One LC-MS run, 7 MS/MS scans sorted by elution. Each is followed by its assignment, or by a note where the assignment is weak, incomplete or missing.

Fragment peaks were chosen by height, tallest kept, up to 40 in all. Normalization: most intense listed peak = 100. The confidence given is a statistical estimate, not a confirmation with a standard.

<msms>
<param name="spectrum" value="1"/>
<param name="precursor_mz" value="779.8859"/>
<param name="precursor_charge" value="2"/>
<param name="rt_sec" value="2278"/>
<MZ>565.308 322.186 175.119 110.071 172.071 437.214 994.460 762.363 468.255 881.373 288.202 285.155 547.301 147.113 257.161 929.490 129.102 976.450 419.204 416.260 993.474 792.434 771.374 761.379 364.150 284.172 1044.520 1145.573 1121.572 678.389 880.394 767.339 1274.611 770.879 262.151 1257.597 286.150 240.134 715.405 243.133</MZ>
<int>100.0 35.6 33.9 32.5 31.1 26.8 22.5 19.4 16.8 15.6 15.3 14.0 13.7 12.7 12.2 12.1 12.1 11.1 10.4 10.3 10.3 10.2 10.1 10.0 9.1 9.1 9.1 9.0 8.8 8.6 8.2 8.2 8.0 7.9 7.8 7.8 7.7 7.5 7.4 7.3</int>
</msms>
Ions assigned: {"147.11": "y1 +K", "284.17": "y2 +H", "468.26": "y4 +PS", "565.31": "y5 +P", "678.39": "y6 +L", "792.43": "y7 +N", "929.49": "y8 +H", "1044.52": "y9 +N(+0.98)", "1145.57": "y10 +T", "1274.61": "y11 +E", "172.07": "b2 +GN", "285.16": "b3 +I", "881.37": "b8", "994.46": "b9 +L", "129.10": "y1-H2O", "547.30": "y5-H2O", "976.45": "b9-H2O", "257.16": "a3", "770.88": "p-H2O++", "771.37": "p-NH3++", "243.13": "internal IE", "419.20": "internal PPSH", "110.07": "imm(H)"}
Rank 1: GNIETN(+0.98)HNLPPSHK
Probability: 99%
Alternative assignments: none close

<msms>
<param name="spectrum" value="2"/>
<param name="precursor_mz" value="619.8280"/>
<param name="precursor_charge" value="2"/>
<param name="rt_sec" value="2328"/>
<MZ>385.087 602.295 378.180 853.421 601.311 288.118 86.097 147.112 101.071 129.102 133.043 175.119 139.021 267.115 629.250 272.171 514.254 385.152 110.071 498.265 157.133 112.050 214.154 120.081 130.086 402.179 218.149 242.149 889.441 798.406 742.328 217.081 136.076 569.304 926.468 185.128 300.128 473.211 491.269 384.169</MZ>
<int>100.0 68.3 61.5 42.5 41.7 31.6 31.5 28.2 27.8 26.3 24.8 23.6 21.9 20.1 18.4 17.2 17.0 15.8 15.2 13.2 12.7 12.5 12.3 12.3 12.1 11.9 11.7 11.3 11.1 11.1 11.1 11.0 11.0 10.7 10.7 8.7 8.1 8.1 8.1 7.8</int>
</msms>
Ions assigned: {"175.12": "y1 +R", "272.17": "y2 +P", "498.27": "y4 +PE", "569.30": "y5 +A", "798.41": "y7 +TQ", "926.47": "y8 +Q", "185.13": "b2 +AL", "157.13": "a2", "86.10": "imm(L/I)", "101.07": "imm(Q)"}
Rank 1: ALQQTQAPEPR
Probability: 95%
Alternative assignments: none close

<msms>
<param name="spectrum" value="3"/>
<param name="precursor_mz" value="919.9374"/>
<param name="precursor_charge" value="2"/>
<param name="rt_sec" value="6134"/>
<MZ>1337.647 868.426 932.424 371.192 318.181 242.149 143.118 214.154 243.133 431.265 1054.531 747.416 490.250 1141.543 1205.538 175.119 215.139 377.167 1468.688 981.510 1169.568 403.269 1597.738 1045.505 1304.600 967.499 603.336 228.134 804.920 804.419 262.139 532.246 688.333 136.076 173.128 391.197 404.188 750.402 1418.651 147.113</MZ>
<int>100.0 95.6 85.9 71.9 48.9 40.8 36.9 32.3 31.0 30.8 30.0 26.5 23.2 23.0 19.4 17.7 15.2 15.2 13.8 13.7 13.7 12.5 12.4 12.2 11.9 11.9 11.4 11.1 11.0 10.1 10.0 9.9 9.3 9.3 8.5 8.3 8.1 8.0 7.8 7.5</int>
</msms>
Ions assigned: {"175.12": "y1 +R", "747.42": "y7", "967.50": "y9 +GY", "1054.53": "y10 +S", "1169.57": "y11 +D", "1337.65": "y13 +PA", "1468.69": "y14 +M", "1597.74": "y15 +E", "242.15": "b2 +(+57.02)-LA", "371.19": "b3 +E", "143.12": "a1", "214.15": "a2", "136.08": "imm(Y)"}
Rank 1: (+57.02)-LAEMPADSGYPAYLGAR
Probability: 70%
Alternative assignments: none close

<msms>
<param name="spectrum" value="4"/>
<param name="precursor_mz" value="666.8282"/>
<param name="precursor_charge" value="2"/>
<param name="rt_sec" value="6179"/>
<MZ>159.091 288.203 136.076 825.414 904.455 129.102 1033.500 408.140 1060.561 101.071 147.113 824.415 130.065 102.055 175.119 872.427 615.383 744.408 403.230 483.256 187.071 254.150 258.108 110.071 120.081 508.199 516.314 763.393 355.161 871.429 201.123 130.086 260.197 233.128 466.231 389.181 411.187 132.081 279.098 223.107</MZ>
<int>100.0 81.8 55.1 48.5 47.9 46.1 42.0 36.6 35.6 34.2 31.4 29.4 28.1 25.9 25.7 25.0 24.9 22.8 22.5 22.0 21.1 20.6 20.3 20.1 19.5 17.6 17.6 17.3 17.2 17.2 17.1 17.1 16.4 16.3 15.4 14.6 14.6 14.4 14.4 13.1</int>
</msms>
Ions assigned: {"175.12": "y1 +R", "288.20": "y2 +L", "403.23": "y3 +N(+0.98)", "516.31": "y4 +I", "615.38": "y5 +V", "904.46": "y7 +C(+57.02)E", "1033.50": "y8 +E", "187.07": "b2 +EG", "411.19": "b4-H2O", "102.06": "a1"}
Rank 1: EGIEC(+57.02)EVIN(+0.98)LR
Probability: 99%
Alternative assignments: none close

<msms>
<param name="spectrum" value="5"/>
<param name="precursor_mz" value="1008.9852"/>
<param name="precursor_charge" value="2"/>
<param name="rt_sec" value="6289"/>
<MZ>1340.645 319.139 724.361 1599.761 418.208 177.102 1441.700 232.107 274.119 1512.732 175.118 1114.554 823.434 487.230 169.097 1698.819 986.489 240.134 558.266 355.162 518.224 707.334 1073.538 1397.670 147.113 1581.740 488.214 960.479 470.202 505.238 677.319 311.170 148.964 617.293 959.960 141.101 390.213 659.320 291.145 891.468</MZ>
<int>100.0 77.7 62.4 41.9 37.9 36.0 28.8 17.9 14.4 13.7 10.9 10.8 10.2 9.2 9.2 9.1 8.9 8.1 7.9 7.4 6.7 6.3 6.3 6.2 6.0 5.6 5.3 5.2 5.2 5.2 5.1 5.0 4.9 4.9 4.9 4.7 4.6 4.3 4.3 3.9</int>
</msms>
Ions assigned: {"175.12": "y1 +R", "724.36": "y6", "823.43": "y7 +V", "986.49": "y8 +Y", "1114.55": "y9 +Q", "1340.65": "y11 +PE", "1441.70": "y12 +T", "1512.73": "y13 +A", "1599.76": "y14 +S", "1698.82": "y15 +V", "319.14": "b2 +(+57.02)-FN", "418.21": "b3 +V", "505.24": "b4 +S", "677.32": "b6 +AT", "707.33": "y6-NH3", "1581.74": "y14-H2O", "487.23": "b4-H2O", "488.21": "b4-NH3", "558.27": "b5-H2O", "659.32": "b6-H2O", "177.10": "a1", "291.15": "a2", "390.21": "a3", "355.16": "internal PEQ", "518.22": "internal PEQY", "617.29": "internal PEQYV"}
Rank 1: (+57.02)-FNVSATPEQYVPYSTTR
Probability: 75%
Alternative assignments: none close

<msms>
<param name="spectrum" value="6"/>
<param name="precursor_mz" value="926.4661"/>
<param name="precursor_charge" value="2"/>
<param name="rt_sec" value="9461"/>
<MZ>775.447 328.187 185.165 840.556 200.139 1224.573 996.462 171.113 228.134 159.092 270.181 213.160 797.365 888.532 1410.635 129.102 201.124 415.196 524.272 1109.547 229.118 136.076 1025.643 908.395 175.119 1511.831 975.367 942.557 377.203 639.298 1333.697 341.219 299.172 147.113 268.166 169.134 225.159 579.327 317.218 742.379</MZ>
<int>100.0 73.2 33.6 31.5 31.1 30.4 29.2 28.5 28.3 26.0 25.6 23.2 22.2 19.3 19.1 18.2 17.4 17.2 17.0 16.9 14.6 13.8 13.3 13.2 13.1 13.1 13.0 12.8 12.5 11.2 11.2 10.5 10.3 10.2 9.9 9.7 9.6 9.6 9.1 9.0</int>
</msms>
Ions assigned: {"147.11": "y1 +K", "377.20": "y3 +TE", "524.27": "y4 +F", "639.30": "y5 +N(+0.98)", "797.37": "y7 +SA", "996.46": "y9 +AQ", "1109.55": "y10 +L", "1224.57": "y11 +D", "213.16": "b2 +VI", "328.19": "b3 +D", "742.38": "b6 +LWD", "129.10": "y1-H2O", "908.40": "y8-NH3", "185.17": "a2", "201.12": "internal ID-CO", "229.12": "internal ID", "415.20": "internal DLW", "159.09": "imm(W)"}
Rank 1: VIDLWDLAQSAN(+0.98)FTEK as its M+1 isotope
Probability: 80%
Alternative assignments: none close

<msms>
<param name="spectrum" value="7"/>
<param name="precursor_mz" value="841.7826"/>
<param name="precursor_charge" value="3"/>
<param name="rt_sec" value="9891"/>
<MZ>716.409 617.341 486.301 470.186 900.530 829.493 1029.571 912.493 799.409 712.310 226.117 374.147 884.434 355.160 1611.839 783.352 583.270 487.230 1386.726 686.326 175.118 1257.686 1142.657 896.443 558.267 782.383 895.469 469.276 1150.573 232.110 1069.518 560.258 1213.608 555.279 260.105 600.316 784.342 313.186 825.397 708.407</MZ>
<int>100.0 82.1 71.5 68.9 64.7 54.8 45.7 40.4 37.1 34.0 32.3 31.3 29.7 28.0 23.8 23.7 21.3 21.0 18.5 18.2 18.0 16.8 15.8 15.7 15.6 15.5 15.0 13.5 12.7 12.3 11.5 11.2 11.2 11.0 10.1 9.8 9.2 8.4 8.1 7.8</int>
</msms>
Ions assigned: {"175.12": "y1 +R", "486.30": "y4 +PTL", "617.34": "y5 +M", "716.41": "y6 +V", "829.49": "y7 +L", "900.53": "y8 +A", "1029.57": "y9 +E", "1142.66": "y10 +L", "1257.69": "y11 +D", "1386.73": "y12 +E", "1611.84": "y14 +PQ", "260.11": "b2 +C(+57.02)V", "374.15": "b3 +N", "487.23": "b4 +I", "558.27": "b5 +A", "686.33": "b6 +Q", "799.41": "b7 +L", "912.49": "b8 +L", "469.28": "y4-NH3", "600.32": "y5-NH3", "782.38": "b7-NH3", "895.47": "b8-NH3", "232.11": "a2", "226.12": "internal PQ", "313.19": "internal IAQ", "355.16": "internal PQE", "470.19": "internal PQED", "583.27": "internal PQEDL", "712.31": "internal PQEDLE"}
Rank 1: C(+57.02)VNIAQLLPQEDLEALVMPTLR
Probability: 99%
Alternative assignments: none close

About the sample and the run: The analysed material came from Mus musculus. Recorded for this sample: genotype: wild type. Protein cleavage by trypsin. Instrument: Q Exactive Plus; fragmentation: HCD.